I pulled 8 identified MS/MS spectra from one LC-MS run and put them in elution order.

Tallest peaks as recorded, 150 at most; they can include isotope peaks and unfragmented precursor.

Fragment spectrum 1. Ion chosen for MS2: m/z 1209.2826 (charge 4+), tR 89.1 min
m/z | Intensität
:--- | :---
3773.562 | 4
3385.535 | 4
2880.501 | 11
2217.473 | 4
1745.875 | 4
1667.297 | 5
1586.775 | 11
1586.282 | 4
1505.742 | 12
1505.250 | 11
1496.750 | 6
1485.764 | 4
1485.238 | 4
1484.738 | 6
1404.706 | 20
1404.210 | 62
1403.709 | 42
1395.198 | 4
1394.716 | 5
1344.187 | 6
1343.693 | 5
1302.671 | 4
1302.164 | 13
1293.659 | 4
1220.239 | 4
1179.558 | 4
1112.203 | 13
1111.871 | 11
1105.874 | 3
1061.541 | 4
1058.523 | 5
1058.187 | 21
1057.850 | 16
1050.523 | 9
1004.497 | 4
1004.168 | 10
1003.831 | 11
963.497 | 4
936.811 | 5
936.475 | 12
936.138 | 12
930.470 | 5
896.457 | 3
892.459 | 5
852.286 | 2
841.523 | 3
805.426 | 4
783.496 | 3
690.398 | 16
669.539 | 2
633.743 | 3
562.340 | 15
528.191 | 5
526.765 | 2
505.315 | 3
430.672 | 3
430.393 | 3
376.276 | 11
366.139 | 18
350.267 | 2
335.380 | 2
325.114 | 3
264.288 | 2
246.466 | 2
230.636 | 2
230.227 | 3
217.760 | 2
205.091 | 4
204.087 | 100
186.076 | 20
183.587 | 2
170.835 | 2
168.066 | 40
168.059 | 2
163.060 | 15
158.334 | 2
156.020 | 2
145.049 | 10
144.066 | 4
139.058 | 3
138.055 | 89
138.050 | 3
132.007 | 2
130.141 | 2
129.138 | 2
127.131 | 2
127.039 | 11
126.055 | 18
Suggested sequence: [TMT6plex]-NGTRAEPPLNASASDQGEK[TMT6plex], glycosylated (about 2434 Da of glycan, composition uncertain)
Estimated probability: 0.90
Observed mass: 4833.101 Da
Ion assignments: 204.087 HexNAc oxonium | 138.055 HexNAc fragment oxonium | 1404.210 Y2²⁺ isotope | 1403.709 Y2²⁺ | 168.066 HexNAc-2H2O oxonium | 1404.706 Y2²⁺ 2nd isotope | 186.076 HexNAc-H2O oxonium | 366.139 HexHexNAc oxonium | 690.398 y4 | 562.340 y3 | 1302.164 Y1²⁺ | 936.138 Y2³⁺ | 936.475 Y2³⁺ isotope | 376.276 y1 | 1050.523 y8 | 1484.738 Y3²⁺ | 528.191 Hex2HexNAc oxonium | 936.811 Y2³⁺ 2nd isotope | 892.459 y6 | 805.426 y5 | 1485.238 Y3²⁺ isotope | 144.066 HexNAc fragment oxonium | 1302.671 Y1²⁺ isotope | 963.497 y7 | 205.091 HexNAc oxonium isotope | 505.315 y2 | 139.058 HexNAc fragment oxonium isotope | 127.131 reporter | 129.138 reporter | 130.141 reporter

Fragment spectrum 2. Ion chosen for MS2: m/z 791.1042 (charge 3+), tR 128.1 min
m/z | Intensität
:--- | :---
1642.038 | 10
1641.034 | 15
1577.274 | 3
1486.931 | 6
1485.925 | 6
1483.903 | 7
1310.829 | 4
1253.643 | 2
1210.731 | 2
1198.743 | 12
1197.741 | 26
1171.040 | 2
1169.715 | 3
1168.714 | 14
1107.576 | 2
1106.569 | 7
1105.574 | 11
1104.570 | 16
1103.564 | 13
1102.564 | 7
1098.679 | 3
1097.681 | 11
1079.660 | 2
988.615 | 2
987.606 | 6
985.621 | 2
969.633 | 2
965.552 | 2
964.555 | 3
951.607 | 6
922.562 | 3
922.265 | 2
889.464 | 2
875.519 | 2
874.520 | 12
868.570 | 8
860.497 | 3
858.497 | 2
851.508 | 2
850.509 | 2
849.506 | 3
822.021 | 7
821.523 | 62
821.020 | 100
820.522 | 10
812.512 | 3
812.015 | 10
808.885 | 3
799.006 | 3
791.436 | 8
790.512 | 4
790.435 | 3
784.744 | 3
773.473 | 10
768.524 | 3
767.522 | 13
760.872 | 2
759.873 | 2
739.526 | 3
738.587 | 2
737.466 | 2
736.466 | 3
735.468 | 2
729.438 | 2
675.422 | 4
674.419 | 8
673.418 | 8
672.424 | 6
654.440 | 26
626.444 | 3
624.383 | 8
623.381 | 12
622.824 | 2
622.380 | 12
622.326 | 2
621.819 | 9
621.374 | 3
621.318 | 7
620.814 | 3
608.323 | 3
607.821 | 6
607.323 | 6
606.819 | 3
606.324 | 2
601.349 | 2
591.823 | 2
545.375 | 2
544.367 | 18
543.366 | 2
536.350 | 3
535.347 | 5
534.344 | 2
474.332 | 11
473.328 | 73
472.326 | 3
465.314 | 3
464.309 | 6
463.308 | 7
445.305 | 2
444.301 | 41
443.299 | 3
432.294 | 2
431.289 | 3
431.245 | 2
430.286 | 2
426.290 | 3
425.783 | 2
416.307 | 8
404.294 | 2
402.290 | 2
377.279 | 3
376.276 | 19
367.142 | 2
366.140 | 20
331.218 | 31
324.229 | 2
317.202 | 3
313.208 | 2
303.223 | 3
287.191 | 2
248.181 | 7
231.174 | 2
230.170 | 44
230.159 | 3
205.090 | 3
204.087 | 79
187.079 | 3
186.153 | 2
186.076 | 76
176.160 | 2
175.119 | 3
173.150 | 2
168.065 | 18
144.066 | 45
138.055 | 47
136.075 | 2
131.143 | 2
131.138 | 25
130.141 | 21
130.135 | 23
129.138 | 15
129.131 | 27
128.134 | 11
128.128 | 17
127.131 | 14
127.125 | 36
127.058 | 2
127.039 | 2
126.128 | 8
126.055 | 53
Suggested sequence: [TMT6plex]-TLPILTTQAPK[TMT6plex] with O-linked sugar of composition HexNAc2Hex2 (+730.264 Da) (unlocalised)
Estimated probability: 0.90
Observed mass: 2370.291 Da
Ion assignments: 821.020 Y0²⁺ | 204.087 HexNAc oxonium | 186.076 HexNAc-H2O oxonium | 473.328 y2 | 821.523 Y0²⁺ isotope | 138.055 HexNAc fragment oxonium | 144.066 HexNAc fragment oxonium | 230.170 tag ion | 444.301 b2 | 127.125 reporter | 331.218 b1 | 129.131 reporter | 1197.741 y9 | 654.440 b4 | 131.138 reporter | 130.135 reporter | 130.141 reporter | 366.140 HexHexNAc oxonium | 376.276 y1 | 168.065 HexNAc-2H2O oxonium | 544.367 y3 | 128.128 reporter | 1641.034 Y0 | 129.138 reporter | 1168.714 b9 | 127.131 reporter | 767.522 b5 | 1198.743 y9 isotope | 874.520 y6 | 474.332 y2 isotope | 128.134 reporter | 1097.681 b8 | 1642.038 Y0 isotope | 773.473 y5 | 126.128 reporter | 416.307 a2 | 868.570 b6 | 822.021 Y0²⁺ 2nd isotope | 987.606 y7 | 672.424 y4 | 951.607 b7-H2O | 1310.829 y10 | 426.290 b2-H2O | 922.562 Y1²⁺ | 1169.715 b9 isotope | 1098.679 b8 isotope | 626.444 a4 | 303.223 a1 | 739.526 a5 | 768.524 b5 isotope | 205.090 HexNAc oxonium isotope | 377.279 y1 isotope | 187.079 HexNAc-H2O oxonium isotope | 445.305 b2 isotope | 988.615 y7 isotope | 324.229 int LPI | 367.142 HexHexNAc oxonium isotope | 131.143 reporter | 1079.660 b8-H2O | 545.375 y3 isotope | 875.519 y6 isotope | 231.174 tag ion isotope

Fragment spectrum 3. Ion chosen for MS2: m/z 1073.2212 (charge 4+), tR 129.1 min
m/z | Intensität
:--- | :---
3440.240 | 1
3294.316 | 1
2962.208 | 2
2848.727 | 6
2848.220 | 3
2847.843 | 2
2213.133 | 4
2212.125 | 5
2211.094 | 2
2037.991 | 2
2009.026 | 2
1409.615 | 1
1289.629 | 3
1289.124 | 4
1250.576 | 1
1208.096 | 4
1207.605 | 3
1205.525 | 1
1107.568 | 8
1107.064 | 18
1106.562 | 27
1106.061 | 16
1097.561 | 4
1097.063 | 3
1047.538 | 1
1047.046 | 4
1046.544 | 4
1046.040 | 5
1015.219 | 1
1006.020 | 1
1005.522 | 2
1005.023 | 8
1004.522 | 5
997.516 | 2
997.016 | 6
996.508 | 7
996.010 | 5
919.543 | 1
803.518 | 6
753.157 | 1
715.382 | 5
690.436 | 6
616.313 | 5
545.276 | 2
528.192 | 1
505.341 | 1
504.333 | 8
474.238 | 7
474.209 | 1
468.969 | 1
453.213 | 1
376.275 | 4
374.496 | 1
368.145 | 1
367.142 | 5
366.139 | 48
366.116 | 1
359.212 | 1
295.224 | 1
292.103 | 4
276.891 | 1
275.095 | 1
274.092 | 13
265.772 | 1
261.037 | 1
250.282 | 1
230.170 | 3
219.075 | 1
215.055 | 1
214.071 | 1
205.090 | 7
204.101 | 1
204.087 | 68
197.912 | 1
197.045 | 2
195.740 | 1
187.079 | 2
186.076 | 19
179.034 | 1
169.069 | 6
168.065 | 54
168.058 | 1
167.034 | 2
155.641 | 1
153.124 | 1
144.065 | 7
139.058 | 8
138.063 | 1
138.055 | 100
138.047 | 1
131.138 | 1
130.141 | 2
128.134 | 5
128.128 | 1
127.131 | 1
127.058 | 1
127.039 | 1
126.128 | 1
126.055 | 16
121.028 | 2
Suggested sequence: [TMT6plex]-EDAAVNC[Carbamidomethyl]TDISVQK[TMT6plex] with an N-glycan of about 2280 Da, composition not settled, taking the precursor as the M+2 isotope peak
Estimated probability: 0.90
Observed mass: 4288.856 Da
Ion assignments: 138.055 HexNAc fragment oxonium | 204.087 HexNAc oxonium | 168.065 HexNAc-2H2O oxonium | 366.139 HexHexNAc oxonium | 1106.562 Y1²⁺ isotope | 186.076 HexNAc-H2O oxonium | 1107.064 Y1²⁺ 2nd isotope | 1106.061 Y1²⁺ | 1107.568 Y1²⁺ 3rd isotope | 139.058 HexNAc fragment oxonium isotope | 1005.023 Y0²⁺ isotope | 504.333 y2 | 144.065 HexNAc fragment oxonium | 474.238 b2 | 205.090 HexNAc oxonium isotope | 803.518 y5 | 690.436 y4 | 169.069 HexNAc-2H2O oxonium isotope | 367.142 HexHexNAc oxonium isotope | 1004.522 Y0²⁺ | 128.134 reporter | 616.313 b4 | 715.382 b5 | 376.275 y1 | 230.170 tag ion | 1207.605 Y2²⁺ | 1005.522 Y0²⁺ 2nd isotope | 130.141 reporter | 545.276 b3 | 187.079 HexNAc-H2O oxonium isotope | 528.192 Hex2HexNAc oxonium | 127.131 reporter | 1205.525 b9 | 1006.020 Y0²⁺ 3rd isotope | 126.128 reporter | 359.212 b1 | 505.341 y2 isotope | 368.145 HexHexNAc oxonium 2nd isotope | 131.138 reporter | 128.128 reporter

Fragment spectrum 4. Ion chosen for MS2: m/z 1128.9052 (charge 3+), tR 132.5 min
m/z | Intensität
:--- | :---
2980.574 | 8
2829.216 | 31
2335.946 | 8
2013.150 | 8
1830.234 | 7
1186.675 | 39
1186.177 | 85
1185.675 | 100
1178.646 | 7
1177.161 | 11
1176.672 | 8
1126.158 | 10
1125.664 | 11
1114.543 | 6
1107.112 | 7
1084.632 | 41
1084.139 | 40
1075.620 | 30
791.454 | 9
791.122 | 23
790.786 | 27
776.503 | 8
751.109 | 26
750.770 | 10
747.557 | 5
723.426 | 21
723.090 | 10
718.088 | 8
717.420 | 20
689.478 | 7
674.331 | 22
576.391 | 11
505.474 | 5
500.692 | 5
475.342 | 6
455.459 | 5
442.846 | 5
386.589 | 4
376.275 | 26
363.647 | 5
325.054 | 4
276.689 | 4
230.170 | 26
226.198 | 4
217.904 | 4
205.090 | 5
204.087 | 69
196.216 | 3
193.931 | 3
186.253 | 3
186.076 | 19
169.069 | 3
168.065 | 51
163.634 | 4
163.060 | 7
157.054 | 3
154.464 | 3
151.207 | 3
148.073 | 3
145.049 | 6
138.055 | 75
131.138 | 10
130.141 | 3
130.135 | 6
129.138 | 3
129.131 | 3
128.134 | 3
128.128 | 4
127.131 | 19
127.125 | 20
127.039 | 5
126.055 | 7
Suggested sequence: [TMT6plex]-SQNDK[TMT6plex]FN[Glycan:HexNAc2Hex5]VSLTVK[TMT6plex] picked at isotope +1
Estimated probability: 0.90
Taxon: Homo sapiens
Observed mass: 3383.694 Da (M+1 peak)
Ion assignments: 1185.675 Y1²⁺ | 1186.177 Y1²⁺ isotope | 138.055 HexNAc fragment oxonium | 204.087 HexNAc oxonium | 168.065 HexNAc-2H2O oxonium | 1084.632 Y0²⁺ isotope | 1084.139 Y0²⁺ | 1186.675 Y1²⁺ 2nd isotope | 790.786 Y1³⁺ | 376.275 y1 | 230.170 tag ion | 791.122 Y1³⁺ isotope | 674.331 b4 | 723.426 Y0³⁺ isotope | 127.125 reporter | 127.131 reporter | 186.076 HexNAc-H2O oxonium | 576.391 y3 | 723.090 Y0³⁺ | 131.138 reporter | 791.454 Y1³⁺ 2nd isotope | 776.503 y5 | 689.478 y4 | 1178.646 b6 | 130.135 reporter | 475.342 y2 | 205.090 HexNAc oxonium isotope | 128.128 reporter | 129.131 reporter | 129.138 reporter | 130.141 reporter | 169.069 HexNAc-2H2O oxonium isotope | 128.134 reporter

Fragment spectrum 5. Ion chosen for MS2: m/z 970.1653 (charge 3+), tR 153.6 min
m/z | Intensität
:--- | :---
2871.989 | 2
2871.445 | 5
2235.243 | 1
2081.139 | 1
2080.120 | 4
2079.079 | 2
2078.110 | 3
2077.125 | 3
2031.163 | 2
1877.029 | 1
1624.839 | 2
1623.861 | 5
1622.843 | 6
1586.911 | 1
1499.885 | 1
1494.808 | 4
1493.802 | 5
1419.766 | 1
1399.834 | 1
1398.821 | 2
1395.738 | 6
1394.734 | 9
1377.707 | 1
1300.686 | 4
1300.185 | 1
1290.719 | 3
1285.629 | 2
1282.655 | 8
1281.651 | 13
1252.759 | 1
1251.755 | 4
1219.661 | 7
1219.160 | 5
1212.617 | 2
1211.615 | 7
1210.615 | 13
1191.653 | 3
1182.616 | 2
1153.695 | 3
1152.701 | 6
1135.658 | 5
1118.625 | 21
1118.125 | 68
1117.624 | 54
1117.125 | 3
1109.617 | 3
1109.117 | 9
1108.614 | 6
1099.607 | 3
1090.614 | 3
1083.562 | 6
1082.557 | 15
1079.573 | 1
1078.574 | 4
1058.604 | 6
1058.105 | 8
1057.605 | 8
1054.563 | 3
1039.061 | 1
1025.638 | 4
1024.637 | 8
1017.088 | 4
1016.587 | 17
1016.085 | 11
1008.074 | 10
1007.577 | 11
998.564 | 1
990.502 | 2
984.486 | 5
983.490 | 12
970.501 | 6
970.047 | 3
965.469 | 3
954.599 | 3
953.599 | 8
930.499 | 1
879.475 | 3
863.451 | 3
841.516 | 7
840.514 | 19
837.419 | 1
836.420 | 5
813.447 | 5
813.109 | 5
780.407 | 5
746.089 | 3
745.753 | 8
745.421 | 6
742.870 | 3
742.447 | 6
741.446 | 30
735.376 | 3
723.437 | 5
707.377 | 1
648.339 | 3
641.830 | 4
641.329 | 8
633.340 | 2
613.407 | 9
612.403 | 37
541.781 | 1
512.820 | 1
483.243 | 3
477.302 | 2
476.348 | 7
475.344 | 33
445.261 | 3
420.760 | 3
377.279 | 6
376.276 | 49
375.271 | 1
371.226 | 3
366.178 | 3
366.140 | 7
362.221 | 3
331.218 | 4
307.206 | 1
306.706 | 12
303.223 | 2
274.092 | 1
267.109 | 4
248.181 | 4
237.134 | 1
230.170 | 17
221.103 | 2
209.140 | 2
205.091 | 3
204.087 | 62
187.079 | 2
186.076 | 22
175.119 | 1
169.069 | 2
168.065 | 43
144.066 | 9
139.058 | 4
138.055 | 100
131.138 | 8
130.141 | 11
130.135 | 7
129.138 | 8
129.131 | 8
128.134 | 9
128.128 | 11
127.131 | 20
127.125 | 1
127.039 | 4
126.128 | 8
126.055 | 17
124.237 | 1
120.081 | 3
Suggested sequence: [TMT6plex]-TNSTFVQALVEHVK[TMT6plex] carrying about 876 Da of N-glycan of unsettled composition, taking the precursor as the M+1 isotope peak
Estimated probability: 0.90
Observed mass: 2907.474 Da
Ion assignments: 138.055 HexNAc fragment oxonium | 1118.125 Y1²⁺ isotope | 204.087 HexNAc oxonium | 1117.624 Y1²⁺ | 376.276 y1 | 168.065 HexNAc-2H2O oxonium | 612.403 y3 | 475.344 y2 | 741.446 y4 | 186.076 HexNAc-H2O oxonium | 1118.625 Y1²⁺ 2nd isotope | 127.131 reporter | 840.514 y5 | 1016.587 Y0²⁺ isotope | 230.170 tag ion | 306.706 y3²⁺ | 128.128 reporter | 1016.085 Y0²⁺ | 130.141 reporter | 613.407 y3 isotope | 144.066 HexNAc fragment oxonium | 128.134 reporter | 745.753 Y1³⁺ isotope | 953.599 y6 | 129.131 reporter | 126.128 reporter | 129.138 reporter | 131.138 reporter | 1024.637 y7 | 1219.661 Y2²⁺ isotope | 476.348 y2 isotope | 841.516 y5 isotope | 366.140 HexHexNAc oxonium | 130.135 reporter | 745.421 Y1³⁺ | 377.279 y1 isotope | 742.447 y4 isotope | 1152.701 y8 | 723.437 y4-H2O | 813.447 Y2³⁺ isotope | 1135.658 y8-NH3 | 1219.160 Y2²⁺ | 780.407 b5 | 813.109 Y2³⁺ | 139.058 HexNAc fragment oxonium isotope | 1017.088 Y0²⁺ 2nd isotope | 331.218 b1 | 267.109 int EH | 1025.638 y7 isotope | 1300.686 Y3²⁺ isotope | 1251.755 y9 | 1078.574 b8 | 1191.653 b9 | 205.091 HexNAc oxonium isotope | 366.178 int VEH | 954.599 y6 isotope | 362.221 y4-H2O²⁺ | 1153.695 y8 isotope | 420.760 y5²⁺ | 371.226 y4²⁺ | 879.475 b6 | 746.089 Y1³⁺ 2nd isotope | 1290.719 b10 | 120.081 F immonium | 445.261 b2 | 169.069 HexNAc-2H2O oxonium isotope | 990.502 b7-NH3 | 209.140 int HV-CO | 2031.163 Y0 | 477.302 y6²⁺ | 187.079 HexNAc-H2O oxonium isotope | 303.223 a1 | 1398.821 y10 | 633.340 b4 | 1300.185 Y3²⁺ | 1586.911 y12 | 1252.759 y9 isotope | 1079.573 b8 isotope | 1419.766 b11 | 307.206 y3²⁺ isotope | 1399.834 y10 isotope | 237.134 int HV | 512.820 y7²⁺ | 1499.885 y11 | 127.125 reporter

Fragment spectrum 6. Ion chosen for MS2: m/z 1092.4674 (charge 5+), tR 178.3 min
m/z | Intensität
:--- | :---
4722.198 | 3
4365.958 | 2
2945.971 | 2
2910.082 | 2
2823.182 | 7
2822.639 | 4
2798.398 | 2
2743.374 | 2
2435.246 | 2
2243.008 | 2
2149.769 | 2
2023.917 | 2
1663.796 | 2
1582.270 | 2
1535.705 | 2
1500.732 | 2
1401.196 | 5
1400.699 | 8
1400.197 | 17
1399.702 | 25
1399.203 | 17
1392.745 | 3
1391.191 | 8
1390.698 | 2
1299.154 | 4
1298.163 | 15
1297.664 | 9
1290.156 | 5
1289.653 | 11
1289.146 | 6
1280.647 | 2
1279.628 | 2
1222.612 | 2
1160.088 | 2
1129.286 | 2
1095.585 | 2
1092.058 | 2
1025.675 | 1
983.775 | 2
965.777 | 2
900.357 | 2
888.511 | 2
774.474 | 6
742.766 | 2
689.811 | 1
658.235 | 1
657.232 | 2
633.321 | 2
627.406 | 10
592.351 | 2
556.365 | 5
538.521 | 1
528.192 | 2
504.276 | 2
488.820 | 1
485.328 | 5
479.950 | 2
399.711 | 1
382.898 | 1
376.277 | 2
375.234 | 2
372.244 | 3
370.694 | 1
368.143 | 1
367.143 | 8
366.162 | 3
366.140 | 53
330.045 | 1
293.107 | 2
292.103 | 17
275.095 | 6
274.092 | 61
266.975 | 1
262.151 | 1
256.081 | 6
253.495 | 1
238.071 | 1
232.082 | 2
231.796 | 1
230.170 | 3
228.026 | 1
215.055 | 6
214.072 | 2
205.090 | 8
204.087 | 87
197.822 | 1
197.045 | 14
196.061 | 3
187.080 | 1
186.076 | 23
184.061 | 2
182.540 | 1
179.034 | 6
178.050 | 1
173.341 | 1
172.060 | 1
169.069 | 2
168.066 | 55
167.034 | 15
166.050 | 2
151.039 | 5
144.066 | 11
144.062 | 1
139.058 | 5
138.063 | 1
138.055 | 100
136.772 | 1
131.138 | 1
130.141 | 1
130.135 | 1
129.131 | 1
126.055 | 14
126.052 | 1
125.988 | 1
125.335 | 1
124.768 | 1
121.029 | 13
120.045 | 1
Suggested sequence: [TMT6plex]-AALAAFNAQNNGSNFQLEEISR, glycosylated (about 2864 Da of glycan, composition uncertain)
Estimated probability: 0.90
Observed mass: 5457.301 Da
Ion assignments: 138.055 HexNAc fragment oxonium | 204.087 HexNAc oxonium | 168.066 HexNAc-2H2O oxonium | 366.140 HexHexNAc oxonium | 1399.702 Y1²⁺ isotope | 186.076 HexNAc-H2O oxonium | 1399.203 Y1²⁺ | 1400.197 Y1²⁺ 2nd isotope | 144.066 HexNAc fragment oxonium | 627.406 b5 | 1400.699 Y1²⁺ 3rd isotope | 367.143 HexHexNAc oxonium isotope | 205.090 HexNAc oxonium isotope | 774.474 b6 | 139.058 HexNAc fragment oxonium isotope | 485.328 b3 | 556.365 b4 | 230.170 tag ion | 372.244 b2 | 169.069 HexNAc-2H2O oxonium isotope | 528.192 Hex2HexNAc oxonium | 1222.612 y10 | 633.321 y5 | 888.511 b7 | 1279.628 y11 | 375.234 y3 | 1500.732 Y2²⁺ | 504.276 y4 | 131.138 reporter | 368.143 HexHexNAc oxonium 2nd isotope | 130.141 reporter | 262.151 y2 | 187.080 HexNAc-H2O oxonium isotope | 129.131 reporter | 130.135 reporter

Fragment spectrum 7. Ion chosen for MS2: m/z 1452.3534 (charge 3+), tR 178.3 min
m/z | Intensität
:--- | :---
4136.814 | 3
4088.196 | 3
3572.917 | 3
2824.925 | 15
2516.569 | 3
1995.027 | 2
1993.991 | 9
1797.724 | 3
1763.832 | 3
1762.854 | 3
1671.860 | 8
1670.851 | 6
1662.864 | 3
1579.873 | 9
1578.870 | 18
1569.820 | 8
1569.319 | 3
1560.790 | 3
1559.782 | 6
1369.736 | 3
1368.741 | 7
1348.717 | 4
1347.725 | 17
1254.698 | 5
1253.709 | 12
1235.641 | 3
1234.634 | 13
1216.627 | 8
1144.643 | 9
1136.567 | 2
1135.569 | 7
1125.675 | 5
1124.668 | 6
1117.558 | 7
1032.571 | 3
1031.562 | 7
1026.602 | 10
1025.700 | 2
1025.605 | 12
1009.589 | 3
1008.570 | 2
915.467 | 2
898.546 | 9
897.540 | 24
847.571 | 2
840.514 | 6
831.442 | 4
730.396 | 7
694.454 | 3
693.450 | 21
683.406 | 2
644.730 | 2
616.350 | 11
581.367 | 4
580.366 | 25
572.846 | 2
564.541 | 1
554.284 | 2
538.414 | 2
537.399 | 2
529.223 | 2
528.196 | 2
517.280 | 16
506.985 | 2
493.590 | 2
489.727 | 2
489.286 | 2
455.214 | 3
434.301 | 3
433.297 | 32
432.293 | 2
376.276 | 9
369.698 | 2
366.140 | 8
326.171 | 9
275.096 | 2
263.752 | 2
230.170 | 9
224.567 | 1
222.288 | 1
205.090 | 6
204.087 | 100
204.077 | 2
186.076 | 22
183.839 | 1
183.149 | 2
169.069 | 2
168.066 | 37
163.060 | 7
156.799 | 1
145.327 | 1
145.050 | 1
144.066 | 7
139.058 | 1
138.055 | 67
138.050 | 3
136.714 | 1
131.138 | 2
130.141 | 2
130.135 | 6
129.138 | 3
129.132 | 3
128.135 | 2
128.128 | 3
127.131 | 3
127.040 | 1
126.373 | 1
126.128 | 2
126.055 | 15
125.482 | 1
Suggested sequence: [TMT6plex]-GTEVN[Glycan:HexNAc2Hex5]TTVIGENDPIDEVQGFLFGK[TMT6plex] picked at isotope +1
Estimated probability: 0.90
Taxon: Homo sapiens
Observed mass: 4354.038 Da (M+1 peak)
Ion assignments: 204.087 HexNAc oxonium | 138.055 HexNAc fragment oxonium | 168.066 HexNAc-2H2O oxonium | 433.297 y2 | 580.366 y3 | 897.540 y6 | 186.076 HexNAc-H2O oxonium | 693.450 y4 | 1578.870 y12 | 517.280 b3 | 1253.709 y9 | 1025.605 y7 | 616.350 b4 | 1026.602 y7 isotope | 1579.873 y12 isotope | 376.276 y1 | 326.171 int DPI | 1993.991 y16 | 1144.643 b9 | 898.546 y6 isotope | 230.170 tag ion | 1569.820 Y0²⁺ isotope | 366.140 HexHexNAc oxonium | 1031.562 b8 | 144.066 HexNAc fragment oxonium | 1368.741 y10 | 730.396 b5 | 1559.782 b13 | 205.090 HexNAc oxonium isotope | 840.514 y5 | 130.135 reporter | 1670.851 Y1²⁺ | 1124.668 y8 | 1125.675 y8 isotope | 581.367 y3 isotope | 831.442 b6 | 129.132 reporter | 127.131 reporter | 434.301 y2 isotope | 455.214 int PIDE | 1560.790 b13 isotope | 694.454 y4 isotope | 128.128 reporter | 129.138 reporter | 1569.319 Y0²⁺ | 1032.571 b8 isotope | 1369.736 y10 isotope | 1008.570 y7-NH3 | 131.138 reporter | 915.467 b7-NH3 | 130.141 reporter | 126.128 reporter | 128.135 reporter | 554.284 int PIDEV | 169.069 HexNAc-2H2O oxonium isotope | 489.286 a3 | 528.196 Hex2HexNAc oxonium | 139.058 HexNAc fragment oxonium isotope

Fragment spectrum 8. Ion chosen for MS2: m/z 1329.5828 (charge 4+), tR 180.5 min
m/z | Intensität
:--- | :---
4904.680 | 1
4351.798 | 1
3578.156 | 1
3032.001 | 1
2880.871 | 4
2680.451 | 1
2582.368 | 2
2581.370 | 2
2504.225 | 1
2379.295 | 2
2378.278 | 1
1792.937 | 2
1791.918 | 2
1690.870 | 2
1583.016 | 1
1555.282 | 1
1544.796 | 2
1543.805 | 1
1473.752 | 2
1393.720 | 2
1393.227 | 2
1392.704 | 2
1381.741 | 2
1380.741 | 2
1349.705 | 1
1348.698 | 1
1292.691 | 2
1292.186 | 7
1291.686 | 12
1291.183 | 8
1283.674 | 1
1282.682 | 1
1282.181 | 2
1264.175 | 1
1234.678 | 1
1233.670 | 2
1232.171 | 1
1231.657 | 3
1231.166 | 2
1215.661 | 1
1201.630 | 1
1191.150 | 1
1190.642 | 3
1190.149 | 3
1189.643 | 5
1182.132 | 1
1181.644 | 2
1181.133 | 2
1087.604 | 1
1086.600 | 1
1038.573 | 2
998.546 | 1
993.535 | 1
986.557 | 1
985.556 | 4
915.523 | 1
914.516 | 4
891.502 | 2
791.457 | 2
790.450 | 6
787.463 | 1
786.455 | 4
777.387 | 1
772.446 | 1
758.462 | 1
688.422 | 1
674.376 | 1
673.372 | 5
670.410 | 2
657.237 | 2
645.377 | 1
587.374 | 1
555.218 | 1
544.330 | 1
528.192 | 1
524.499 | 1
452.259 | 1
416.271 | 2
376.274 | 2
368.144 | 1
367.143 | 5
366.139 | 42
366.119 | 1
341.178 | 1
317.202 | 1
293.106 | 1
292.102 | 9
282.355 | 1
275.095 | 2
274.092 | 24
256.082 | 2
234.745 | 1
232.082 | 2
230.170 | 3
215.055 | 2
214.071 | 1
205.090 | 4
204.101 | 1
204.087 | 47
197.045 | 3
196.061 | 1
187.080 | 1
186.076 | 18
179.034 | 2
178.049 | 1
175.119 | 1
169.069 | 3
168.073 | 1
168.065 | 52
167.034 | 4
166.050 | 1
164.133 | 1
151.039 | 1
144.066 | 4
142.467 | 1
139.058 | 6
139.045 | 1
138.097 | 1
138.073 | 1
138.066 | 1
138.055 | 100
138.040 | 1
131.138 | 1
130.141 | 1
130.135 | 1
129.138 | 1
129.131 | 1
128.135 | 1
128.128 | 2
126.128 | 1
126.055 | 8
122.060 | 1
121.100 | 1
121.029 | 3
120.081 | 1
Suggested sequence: [TMT6plex]-SVQEIQATFFYFTPN[Glycan:HexNAc6Hex7NeuAc2]K[TMT6plex] picked at isotope +2
Estimated probability: 0.90
Observed mass: 5314.302 Da (M+2 peak)
Ion assignments: 138.055 HexNAc fragment oxonium | 168.065 HexNAc-2H2O oxonium | 204.087 HexNAc oxonium | 366.139 HexHexNAc oxonium | 274.092 NeuAc-H2O oxonium | 186.076 HexNAc-H2O oxonium | 1291.686 Y1²⁺ isotope | 292.102 NeuAc oxonium | 1291.183 Y1²⁺ | 1292.186 Y1²⁺ 2nd isotope | 367.143 HexHexNAc oxonium isotope | 1189.643 Y0²⁺ | 673.372 b4 | 914.516 b6 | 786.455 b5 | 985.556 b7 | 144.066 HexNAc fragment oxonium | 205.090 HexNAc oxonium isotope | 169.069 HexNAc-2H2O oxonium isotope | 230.170 tag ion | 1190.149 Y0²⁺ isotope | 1190.642 Y0²⁺ 2nd isotope | 376.274 y1 | 275.095 NeuAc-H2O oxonium isotope | 1292.691 Y1²⁺ 3rd isotope | 1380.741 b10 | 657.237 HexHexNAcNeuAc oxonium | 1473.752 Y3²⁺ | 416.271 b2 | 1690.870 b12 | 1233.670 b9 | 670.410 y4-H2O | 128.128 reporter | 1791.918 b13 | 2581.370 Y1 | 1381.741 b10 isotope | 2582.368 Y1 isotope | 544.330 b3 | 986.557 b7 isotope | 317.202 b1 | 1234.678 b9 isotope | 1191.150 Y0²⁺ 3rd isotope | 1087.604 b8 isotope | 1086.600 b8 | 528.192 Hex2HexNAc oxonium | 758.462 a5 | 787.463 b5 isotope | 126.128 reporter | 129.131 reporter | 645.377 a4 | 915.523 b6 isotope | 368.144 HexHexNAc oxonium 2nd isotope | 130.141 reporter | 187.080 HexNAc-H2O oxonium isotope | 674.376 b4 isotope | 130.135 reporter | 293.106 NeuAc oxonium isotope | 128.135 reporter | 129.138 reporter | 131.138 reporter

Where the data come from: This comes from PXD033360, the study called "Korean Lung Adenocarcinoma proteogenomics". The sample was obtained from Homo sapiens. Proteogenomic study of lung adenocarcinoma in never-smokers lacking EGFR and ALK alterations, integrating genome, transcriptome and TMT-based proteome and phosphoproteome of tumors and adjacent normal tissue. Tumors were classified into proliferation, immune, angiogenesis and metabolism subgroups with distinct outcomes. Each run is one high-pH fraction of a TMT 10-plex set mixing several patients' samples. Conditions of this sample: material: lung tissue; clinical group: never-smoker lung adenocarcinoma without EGFR or ALK alteration; extract: tryptic peptides, high-pH reversed-phase fraction, global proteome; fraction: 11. Enzymatic digestion was performed using trypsin. Setup: Q Exactive, HCD.